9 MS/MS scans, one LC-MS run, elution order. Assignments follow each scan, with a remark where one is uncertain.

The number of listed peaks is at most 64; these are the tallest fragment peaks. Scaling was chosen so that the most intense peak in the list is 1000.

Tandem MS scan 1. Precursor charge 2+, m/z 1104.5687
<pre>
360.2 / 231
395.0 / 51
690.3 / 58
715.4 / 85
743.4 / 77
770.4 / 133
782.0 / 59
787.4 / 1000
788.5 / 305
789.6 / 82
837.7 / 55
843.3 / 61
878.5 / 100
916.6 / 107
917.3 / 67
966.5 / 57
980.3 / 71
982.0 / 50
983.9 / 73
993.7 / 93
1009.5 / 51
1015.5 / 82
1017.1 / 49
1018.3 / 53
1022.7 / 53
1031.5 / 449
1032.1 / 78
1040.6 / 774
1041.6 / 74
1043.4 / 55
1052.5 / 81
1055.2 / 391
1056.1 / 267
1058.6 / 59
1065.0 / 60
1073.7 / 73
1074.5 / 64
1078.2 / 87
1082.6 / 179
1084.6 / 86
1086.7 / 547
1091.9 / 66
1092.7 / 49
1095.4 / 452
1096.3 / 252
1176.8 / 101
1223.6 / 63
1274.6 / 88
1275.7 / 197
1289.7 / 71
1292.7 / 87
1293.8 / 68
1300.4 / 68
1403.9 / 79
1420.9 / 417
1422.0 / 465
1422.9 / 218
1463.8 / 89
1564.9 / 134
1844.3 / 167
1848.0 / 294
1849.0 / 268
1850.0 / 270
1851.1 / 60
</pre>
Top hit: RSMVTPDMIGHTIGVHDGRK with an M+1 precursor
Probability: 0.55
Observed mass: 2207.123 Da (M+1 peak)
Fragment matches:
b7: 787.4
precursor-H2O++: 1095.4
b9: 1031.5
y13: 1420.9
b7 M+1: 788.5
b17: 1848.0
b17 M+1: 1849.0
y3: 360.2
b7-NH3: 770.4
y11: 1176.8
y13-NH3: 1403.9
y12: 1289.7
y17++: 917.3
y19-H2O++: 1017.1

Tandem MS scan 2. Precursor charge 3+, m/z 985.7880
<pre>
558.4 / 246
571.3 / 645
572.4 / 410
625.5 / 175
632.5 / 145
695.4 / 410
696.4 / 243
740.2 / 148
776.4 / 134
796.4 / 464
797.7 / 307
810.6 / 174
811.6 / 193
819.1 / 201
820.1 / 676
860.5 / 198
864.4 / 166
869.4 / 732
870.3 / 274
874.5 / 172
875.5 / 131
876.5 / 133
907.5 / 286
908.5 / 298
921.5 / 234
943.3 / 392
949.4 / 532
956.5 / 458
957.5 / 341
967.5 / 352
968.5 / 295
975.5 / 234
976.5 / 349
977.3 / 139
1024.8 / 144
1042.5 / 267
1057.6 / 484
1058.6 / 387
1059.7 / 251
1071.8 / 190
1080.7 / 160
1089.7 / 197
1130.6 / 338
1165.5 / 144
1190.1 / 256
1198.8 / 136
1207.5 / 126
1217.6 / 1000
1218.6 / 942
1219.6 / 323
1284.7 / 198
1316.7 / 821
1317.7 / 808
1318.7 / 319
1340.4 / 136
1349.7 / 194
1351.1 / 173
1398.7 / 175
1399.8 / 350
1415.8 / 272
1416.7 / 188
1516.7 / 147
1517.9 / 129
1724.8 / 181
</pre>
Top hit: MKQGIHPDYHETTVVC(cam)TC(cam)GN(deam)TFTTR with an M+1 precursor
Probability: 0.60
Close rivals: MKQGIHPDYHETTVVC(cam)TC(cam)GNTFTTR with an M+2 precursor 0.20
A deamidated peptide is hard to tell from a heavier isotope of the unmodified one.
Protein's organism: Cutibacterium granulosum | Observed mass: 2954.342 Da (M+1 peak)
Fragment matches for the leading candidate:
y10: 1218.6
b15++: 869.4
b16++: 949.4
b6: 695.4
y16++: 943.3
y9: 1058.6
y8: 957.5
y19++: 1130.6
y10 M+1: 1219.6
b8: 907.5
y20-H2O++: 1190.1
y9 M+1: 1059.7
b5: 558.4
b6 M+1: 696.4
y5: 625.5
y12-H2O: 1398.7
y15++: 874.5
y17++: 1024.8
b20++: 1165.5
b23++: 1340.4

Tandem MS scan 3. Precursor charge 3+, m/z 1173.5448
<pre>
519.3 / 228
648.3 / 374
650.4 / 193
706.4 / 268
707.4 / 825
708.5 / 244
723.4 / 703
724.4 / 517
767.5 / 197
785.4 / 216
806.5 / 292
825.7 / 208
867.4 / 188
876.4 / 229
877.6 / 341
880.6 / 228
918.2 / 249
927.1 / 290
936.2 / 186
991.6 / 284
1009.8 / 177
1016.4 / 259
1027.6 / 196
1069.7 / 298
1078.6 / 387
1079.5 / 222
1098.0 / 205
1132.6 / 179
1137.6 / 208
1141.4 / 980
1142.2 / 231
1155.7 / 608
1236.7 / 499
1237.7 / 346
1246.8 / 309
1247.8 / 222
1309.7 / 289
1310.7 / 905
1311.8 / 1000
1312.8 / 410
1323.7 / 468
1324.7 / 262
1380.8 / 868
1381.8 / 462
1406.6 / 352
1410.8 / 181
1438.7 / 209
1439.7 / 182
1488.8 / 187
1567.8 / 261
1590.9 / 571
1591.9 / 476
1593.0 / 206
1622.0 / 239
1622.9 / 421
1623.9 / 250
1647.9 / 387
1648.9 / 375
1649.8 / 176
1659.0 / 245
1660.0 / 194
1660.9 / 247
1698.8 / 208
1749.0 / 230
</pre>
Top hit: TPGHPEYGHTDFVETTTGPLGSGTSNAVGMAMAAR with an M+1 precursor
Probability: 0.85
Backbone bonds with an ion: 15 of 34 | Observed mass: 3517.613 Da (M+1 peak)
Fragment matches:
b22++: 1141.4
y15: 1380.8
y7: 707.4
y17: 1590.9
y13: 1236.7
y17 M+1: 1591.9
y14: 1323.7
y15 M+1: 1381.8
y11: 1078.6
y18: 1647.9
y18 M+1: 1648.9
b28++: 1406.6
y13 M+1: 1237.7
y9: 877.6
b20++: 1069.7
y8: 806.5
b17-H2O++: 927.1
y10: 991.6
y14 M+1: 1324.7
b14: 1567.8
y7 M+1: 708.5
y19: 1749.0
y5: 519.3
y11 M+1: 1079.5
b13: 1438.7
b21++: 1098.0
y6: 650.4
b17++: 936.2
b13 M+1: 1439.7
b22-H2O++: 1132.6

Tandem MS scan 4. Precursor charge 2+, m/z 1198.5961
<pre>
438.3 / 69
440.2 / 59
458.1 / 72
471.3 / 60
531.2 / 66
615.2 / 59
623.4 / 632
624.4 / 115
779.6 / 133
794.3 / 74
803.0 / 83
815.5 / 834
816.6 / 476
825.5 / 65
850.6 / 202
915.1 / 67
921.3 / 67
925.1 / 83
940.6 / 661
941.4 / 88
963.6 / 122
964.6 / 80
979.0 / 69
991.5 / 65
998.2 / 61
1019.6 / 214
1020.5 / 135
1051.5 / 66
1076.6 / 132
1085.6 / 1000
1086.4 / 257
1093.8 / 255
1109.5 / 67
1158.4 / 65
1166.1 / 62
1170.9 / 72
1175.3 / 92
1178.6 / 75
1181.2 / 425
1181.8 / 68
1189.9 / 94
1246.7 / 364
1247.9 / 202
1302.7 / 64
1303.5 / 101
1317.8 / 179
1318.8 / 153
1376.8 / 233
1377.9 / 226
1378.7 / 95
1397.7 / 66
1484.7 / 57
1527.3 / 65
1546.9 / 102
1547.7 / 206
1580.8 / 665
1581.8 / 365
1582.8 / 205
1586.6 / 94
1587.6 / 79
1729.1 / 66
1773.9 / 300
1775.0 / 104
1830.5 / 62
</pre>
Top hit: AVMVDFEARPGEYDATGLNLAR with an M+1 precursor
Probability: 0.60
Observed mass: 2395.178 Da (M+1 peak)
Fragment matches:
y8: 815.5
b14: 1580.8
y17++: 940.6
y8 M+1: 816.6
b14 M+1: 1581.8
y10: 1093.8
y13: 1376.8
y13 M+1: 1377.9
b9: 1019.6
b9 M+1: 1020.5
y10-NH3: 1076.6
a9: 991.5
b12: 1302.7
y18++: 998.2

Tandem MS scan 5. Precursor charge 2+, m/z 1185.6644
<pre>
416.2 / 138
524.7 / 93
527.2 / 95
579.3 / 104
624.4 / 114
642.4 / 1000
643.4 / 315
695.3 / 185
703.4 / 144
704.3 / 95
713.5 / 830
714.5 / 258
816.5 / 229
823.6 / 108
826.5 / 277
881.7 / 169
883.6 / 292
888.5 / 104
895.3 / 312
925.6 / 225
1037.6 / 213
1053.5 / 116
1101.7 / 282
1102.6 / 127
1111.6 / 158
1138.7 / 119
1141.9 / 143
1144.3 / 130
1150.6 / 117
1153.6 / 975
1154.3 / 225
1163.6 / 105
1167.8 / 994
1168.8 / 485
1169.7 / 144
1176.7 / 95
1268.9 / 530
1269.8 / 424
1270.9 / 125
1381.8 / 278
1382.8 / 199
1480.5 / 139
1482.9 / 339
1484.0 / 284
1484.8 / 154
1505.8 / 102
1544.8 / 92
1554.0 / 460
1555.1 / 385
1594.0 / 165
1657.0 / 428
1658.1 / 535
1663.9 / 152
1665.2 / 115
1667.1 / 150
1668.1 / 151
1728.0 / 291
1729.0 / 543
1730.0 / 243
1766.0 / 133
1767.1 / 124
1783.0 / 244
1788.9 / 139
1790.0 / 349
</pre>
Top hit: KAM(ox)LQDIATLTGGQVIAPEVGLK with an M+1 precursor
Probability: 0.70
Close rivals: KAM(ox)LQDIATLTGGQ(deam)VIAPEVGLK 0.30
A deamidated peptide is hard to tell from a heavier isotope of the unmodified one.
Observed mass: 2369.314 Da (M+1 peak)
Fragment matches for the leading candidate:
y6: 642.4
y12: 1167.8
y7: 713.5
b16 M+1: 1658.1
y13: 1268.9
y12 M+1: 1168.8
y16: 1554.0
b16: 1657.0
y13 M+1: 1269.8
y16 M+1: 1555.1
y15: 1482.9
y6 M+1: 643.4
b17: 1728.0
y15 M+1: 1484.0
b10: 1101.7
y14: 1381.8
y8: 826.5
y7 M+1: 714.5
b7: 816.5
y9: 925.6
y14 M+1: 1382.8
y17 M+1: 1668.1
y17: 1667.1
b6: 703.4
y4: 416.2
b10 M+1: 1102.6
y6-H2O: 624.4

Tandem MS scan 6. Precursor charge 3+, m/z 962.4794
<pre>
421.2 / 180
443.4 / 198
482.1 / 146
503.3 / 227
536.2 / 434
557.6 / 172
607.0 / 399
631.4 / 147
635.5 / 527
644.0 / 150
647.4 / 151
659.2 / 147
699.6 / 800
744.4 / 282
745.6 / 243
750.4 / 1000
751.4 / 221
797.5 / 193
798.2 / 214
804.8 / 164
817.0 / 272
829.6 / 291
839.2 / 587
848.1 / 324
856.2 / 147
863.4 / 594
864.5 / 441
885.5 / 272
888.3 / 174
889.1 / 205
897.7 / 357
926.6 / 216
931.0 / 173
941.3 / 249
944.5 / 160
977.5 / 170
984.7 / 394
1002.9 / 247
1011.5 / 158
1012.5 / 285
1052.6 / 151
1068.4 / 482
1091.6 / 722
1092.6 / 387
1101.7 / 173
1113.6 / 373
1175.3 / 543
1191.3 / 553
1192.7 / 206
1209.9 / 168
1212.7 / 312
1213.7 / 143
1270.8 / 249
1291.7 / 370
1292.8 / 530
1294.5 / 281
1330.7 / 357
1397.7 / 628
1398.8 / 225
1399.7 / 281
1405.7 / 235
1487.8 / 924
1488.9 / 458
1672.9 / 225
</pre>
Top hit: HIDHPGEVVEVGQPVTVEVLDVDMDR with an M+1 precursor
Probability: 0.99
Backbone bonds with an ion: 14 of 25 | Protein's organism: Cutibacterium granulosum | Observed mass: 2884.416 Da (M+1 peak)
Fragment matches:
y6: 750.4
y13: 1487.8
b13++: 699.6
y9: 1091.6
b13: 1397.7
y7: 863.4
b16-H2O++: 839.2
b22++: 1175.3
y5 or b12++: 635.5
b20++: 1068.4
y13 M+1: 1488.9
y4: 536.2
b11++: 607.0
b9: 984.7
y9 M+1: 1092.6
b10: 1113.6
y11: 1291.7
b17++: 897.7
b16++: 848.1
b11: 1212.7
y13++: 744.4
b8: 885.5
b4: 503.3
y15: 1672.9
b13 M+1: 1398.8
y6 M+1: 751.4
b8++: 443.4
b15++: 797.5
y3: 421.2
b10++: 557.6
y8-H2O: 944.5
b19++: 1011.5
y8++: 482.1
b11 M+1: 1213.7

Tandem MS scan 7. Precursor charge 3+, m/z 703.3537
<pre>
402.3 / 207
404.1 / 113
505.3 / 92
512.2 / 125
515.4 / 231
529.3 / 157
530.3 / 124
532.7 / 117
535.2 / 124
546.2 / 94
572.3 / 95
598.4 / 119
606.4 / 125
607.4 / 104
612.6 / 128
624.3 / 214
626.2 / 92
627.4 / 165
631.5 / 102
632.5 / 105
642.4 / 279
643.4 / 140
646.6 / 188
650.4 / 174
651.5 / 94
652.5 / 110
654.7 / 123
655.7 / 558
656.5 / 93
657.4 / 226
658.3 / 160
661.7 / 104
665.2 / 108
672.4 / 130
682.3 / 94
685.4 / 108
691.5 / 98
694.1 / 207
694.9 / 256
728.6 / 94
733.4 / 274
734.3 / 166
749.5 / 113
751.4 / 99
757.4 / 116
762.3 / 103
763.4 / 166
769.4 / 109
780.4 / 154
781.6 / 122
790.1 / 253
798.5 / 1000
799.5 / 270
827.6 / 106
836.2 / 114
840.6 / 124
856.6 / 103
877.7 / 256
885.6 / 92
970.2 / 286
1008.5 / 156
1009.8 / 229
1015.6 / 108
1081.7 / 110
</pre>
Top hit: GETQILGVSTLNMLDMEQK with an M+1 precursor
Probability: 0.99
Backbone bonds with an ion: 7 of 18 | Protein's organism: Cutibacterium granulosum | Observed mass: 2107.039 Da (M+1 peak)
Fragment matches:
b8: 798.5
y11++: 655.7
b6: 642.4
y13++: 733.4
b8 M+1: 799.5
y14++: 790.1
y5: 650.4
y6: 763.4
b5: 529.3
y8: 1008.5
b6 M+1: 643.4
b5-NH3: 512.2
y5 M+1: 651.5
b9: 885.6

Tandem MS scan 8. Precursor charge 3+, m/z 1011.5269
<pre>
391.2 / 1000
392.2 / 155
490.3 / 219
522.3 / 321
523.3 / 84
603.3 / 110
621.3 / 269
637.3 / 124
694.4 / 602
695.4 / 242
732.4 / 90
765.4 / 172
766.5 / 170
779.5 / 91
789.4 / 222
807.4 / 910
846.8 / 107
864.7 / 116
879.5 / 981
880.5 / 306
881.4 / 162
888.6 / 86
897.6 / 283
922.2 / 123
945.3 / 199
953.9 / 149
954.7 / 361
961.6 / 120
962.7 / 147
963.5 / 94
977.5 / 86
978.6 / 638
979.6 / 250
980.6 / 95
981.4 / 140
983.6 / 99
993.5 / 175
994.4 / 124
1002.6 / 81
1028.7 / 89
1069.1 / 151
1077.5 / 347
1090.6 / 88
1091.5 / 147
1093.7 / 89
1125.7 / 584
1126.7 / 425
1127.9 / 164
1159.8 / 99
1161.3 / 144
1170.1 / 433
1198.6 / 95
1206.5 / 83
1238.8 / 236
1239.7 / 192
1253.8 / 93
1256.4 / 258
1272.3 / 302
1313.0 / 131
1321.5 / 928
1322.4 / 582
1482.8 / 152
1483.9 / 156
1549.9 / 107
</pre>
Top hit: GHDVIPSASLLYN(deam)DPTLLFVNAGM(ox)VPFK
Probability: 0.65
Close rivals: GHDVIPSASLLYNDPTLLFVNAGM(ox)VPFK with an M+1 precursor 0.20
A deamidated peptide is hard to tell from a heavier isotope of the unmodified one.
Protein's organism: Cutibacterium granulosum | Observed mass: 3031.559 Da
Fragment matches for the leading candidate:
y3: 391.2
y8: 879.5
b25++: 1321.5
y9: 978.6
y6: 694.4
y10: 1125.7
b22++: 1170.1
y10 M+1: 1126.7
b18++: 954.7
b20++: 1077.5
b5: 522.3
y8 M+1: 880.5
b24++: 1272.3
y23++: 1256.4
y9 M+1: 979.6
y6 M+1: 695.4
y11: 1238.8
y4: 490.3
y11 M+1: 1239.7
y7: 765.4
b14: 1483.9
y3 M+1: 392.2
b22-H2O++: 1161.3
y24++ or b25-H2O++: 1313.0
y5: 637.3
y14: 1549.9
b12: 1253.8
y18++: 1028.7
b11: 1090.6
b10: 977.5
b5 M+1: 523.3

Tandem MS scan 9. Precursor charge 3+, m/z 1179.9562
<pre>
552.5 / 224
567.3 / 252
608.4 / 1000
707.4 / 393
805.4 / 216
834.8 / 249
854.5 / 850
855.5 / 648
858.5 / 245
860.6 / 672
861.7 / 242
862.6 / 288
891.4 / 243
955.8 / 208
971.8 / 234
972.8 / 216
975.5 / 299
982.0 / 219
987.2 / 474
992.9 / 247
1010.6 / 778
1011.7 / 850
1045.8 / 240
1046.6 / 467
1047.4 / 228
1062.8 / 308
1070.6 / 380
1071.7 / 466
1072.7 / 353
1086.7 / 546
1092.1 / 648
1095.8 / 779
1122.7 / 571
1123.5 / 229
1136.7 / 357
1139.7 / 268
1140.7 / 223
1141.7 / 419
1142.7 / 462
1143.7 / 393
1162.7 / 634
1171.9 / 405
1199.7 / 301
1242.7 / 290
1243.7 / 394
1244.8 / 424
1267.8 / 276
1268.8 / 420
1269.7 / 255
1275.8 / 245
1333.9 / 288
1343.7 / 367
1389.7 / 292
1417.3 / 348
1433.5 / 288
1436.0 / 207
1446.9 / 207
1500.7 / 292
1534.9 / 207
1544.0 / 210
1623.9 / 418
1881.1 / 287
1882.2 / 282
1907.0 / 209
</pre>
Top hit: LPVVMFVAGGVATPADAALVMQMGAEGVFVGSGIFK with an M+1 precursor
Probability: 0.90
Backbone bonds with an ion: 11 of 35 | Protein's organism: Cutibacterium granulosum | Observed mass: 3536.847 Da (M+1 peak)
Fragment matches:
y6: 608.4
y8: 854.5
y10: 1010.6
b12: 1141.7
y7: 707.4
b11: 1070.6
b25++: 1199.7
b13: 1242.7
y13: 1267.8
y11: 1139.7
b18++: 834.8
b19++: 891.4
y11 M+1: 1140.7

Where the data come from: Species of origin: Cutibacterium granulosum DSM 20700. The proteins underwent trypsin digestion. The spectra come from Orbitrap Fusion Lumos, and fragmentation was by CID. Fragments were measured at unit resolution, so match them within 0.5 m/z.